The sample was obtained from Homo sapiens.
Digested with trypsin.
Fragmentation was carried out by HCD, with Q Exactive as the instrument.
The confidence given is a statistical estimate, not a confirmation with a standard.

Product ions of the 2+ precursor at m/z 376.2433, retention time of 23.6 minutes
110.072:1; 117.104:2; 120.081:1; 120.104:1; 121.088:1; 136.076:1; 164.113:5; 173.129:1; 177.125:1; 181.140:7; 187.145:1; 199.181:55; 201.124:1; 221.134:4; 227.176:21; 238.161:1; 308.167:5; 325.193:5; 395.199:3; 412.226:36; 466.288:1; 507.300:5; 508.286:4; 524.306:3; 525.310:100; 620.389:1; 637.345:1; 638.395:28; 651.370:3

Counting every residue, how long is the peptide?
7 residues in total.

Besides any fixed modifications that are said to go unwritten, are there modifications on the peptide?
Yes, the peptide carries a heavy SILAC label on R7.

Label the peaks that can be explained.
181.140 y1 | 238.161 y2 | 325.193 y3 | 412.226 y4 | 525.310 y5 | 638.395 y6 | 227.176 b2 | 164.113 y1-NH3 | 221.134 y2-NH3 | 308.167 y3-NH3 | 395.199 y4-NH3 | 507.300 y5-H2O | 508.286 y5-NH3 | 620.389 y6-H2O | 199.181 a2 | 173.129 internal-LS-CO | 201.124 internal-LS

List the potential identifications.
ILLSSGR[Label:13C(6)]
Assignment confidence: 0.98

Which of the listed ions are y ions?
y1, y2, y3, y4, y5 and y6.

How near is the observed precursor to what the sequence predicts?
m/z calculated: 376.2420. Resulting error: +3.4 ppm.

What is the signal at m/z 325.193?
m/z 325.193 is identified as y3, representing the last 3 residues (SGR), charge 1+.

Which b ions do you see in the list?
b2.